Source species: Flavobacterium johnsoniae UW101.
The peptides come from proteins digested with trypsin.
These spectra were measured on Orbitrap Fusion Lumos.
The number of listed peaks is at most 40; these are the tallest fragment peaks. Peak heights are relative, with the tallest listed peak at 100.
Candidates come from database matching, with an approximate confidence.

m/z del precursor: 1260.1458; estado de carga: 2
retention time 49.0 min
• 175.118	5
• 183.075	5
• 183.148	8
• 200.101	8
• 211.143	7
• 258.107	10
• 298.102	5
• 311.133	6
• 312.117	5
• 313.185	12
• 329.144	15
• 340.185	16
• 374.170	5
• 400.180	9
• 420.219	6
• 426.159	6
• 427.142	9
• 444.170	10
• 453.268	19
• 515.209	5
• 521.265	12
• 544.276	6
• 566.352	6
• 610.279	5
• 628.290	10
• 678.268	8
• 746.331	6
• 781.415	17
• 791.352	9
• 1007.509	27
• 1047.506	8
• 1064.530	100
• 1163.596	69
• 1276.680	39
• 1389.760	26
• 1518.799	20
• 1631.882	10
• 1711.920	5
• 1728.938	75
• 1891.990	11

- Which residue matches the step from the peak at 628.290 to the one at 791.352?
  Delta = 163.062; match: tyrosine (Y) (residue mass 163.063).

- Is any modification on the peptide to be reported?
  No.

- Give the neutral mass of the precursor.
  2518.277 Da, calculated as (m/z − 1.00728) × 2.

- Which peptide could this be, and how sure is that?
  #1 IAQEADYPIELIVGPEFLTGSTR (confident, 99%)

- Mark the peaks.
  y10: 1064.530
y16: 1728.938
y11: 1163.596
y12: 1276.680
y9: 1007.509
y13: 1389.760
y14: 1518.799
PIEL internal: 453.268
y7: 781.415
PIE internal: 340.185
AQE internal: 329.144
y5: 521.265
b3: 313.185
y17: 1891.990
b6: 628.290
QEAD internal: 444.170
QE internal: 258.107
y15: 1631.882
AQEA internal: 400.180
b7: 791.352
AQ internal: 200.101
PI-CO internal: 183.148
y10-NH3: 1047.506
PI internal: 211.143
AQE-H2O internal: 311.133
PIELI internal: 566.352
y4: 420.219
y1: 175.118
PEF internal: 374.170
y16-NH3: 1711.920
b6-H2O: 610.279

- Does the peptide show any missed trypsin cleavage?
  Count: 0.

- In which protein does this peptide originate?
  N-acetylmuramic acid 6-phosphate etherase (murQ, A5FAF8), residues 171 to 193.

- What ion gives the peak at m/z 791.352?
  Identity of m/z 791.352: b7 - the first 7 residues (IAQEADY), charge 1+.

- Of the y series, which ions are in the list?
  y1, y4, y5, y7, y9, y10, y11, y12, y13, y14, y15, y16 and y17.